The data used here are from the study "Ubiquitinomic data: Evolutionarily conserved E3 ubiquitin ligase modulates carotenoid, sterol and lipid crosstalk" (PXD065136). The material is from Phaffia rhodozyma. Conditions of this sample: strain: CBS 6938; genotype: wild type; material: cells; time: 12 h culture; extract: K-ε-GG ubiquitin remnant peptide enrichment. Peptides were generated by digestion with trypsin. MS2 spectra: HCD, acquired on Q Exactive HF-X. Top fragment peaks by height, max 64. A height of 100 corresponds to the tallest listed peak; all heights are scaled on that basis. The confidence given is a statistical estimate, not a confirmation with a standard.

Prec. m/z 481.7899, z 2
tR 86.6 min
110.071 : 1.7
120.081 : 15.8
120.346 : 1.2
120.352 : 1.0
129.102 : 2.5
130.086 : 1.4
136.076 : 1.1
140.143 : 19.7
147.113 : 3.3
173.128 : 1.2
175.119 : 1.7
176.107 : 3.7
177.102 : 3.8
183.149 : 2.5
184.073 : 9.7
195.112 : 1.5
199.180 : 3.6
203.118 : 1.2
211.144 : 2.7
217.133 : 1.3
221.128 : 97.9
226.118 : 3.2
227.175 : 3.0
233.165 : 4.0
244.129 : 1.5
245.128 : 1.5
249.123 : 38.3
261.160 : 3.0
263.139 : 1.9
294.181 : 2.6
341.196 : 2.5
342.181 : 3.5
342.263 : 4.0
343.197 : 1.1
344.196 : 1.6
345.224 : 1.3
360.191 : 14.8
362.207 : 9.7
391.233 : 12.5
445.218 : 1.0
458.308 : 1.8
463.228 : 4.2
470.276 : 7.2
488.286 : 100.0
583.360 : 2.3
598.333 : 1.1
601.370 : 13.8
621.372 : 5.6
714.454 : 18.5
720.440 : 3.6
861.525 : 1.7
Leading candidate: TFLLPPFK, near certain, 99%
Share of listed intensity explained: 79%
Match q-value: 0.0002
Protein match: Predicted regulator of rRNA gene transcription (MYB-binding protein) (A0A0F7SIG4)
Location: 303-310
Species: Phaffia rhodozyma
Explained peaks: 488.286 y4+, 221.128 a2+, 249.123 b2+, 714.454 y6+, 120.081 Imm-F, 601.370 y5+, 391.233 y3+, 362.207 b3+, 470.276 y4-H2O+, 233.165 int(FL-CO), 199.180 int(LL-CO), 342.181 int(PPF), 147.113 y1+, 227.175 int(LL), 261.160 int(FL), 211.144 int(LP), 294.181 y2+, 183.149 int(LP-CO), 129.102 y1-H2O+, 861.525 y7+, 344.196 b3-H2O+, 195.112 int(PP), 245.128 int(PF), 130.086 y1-NH3+, 217.133 int(PF-CO)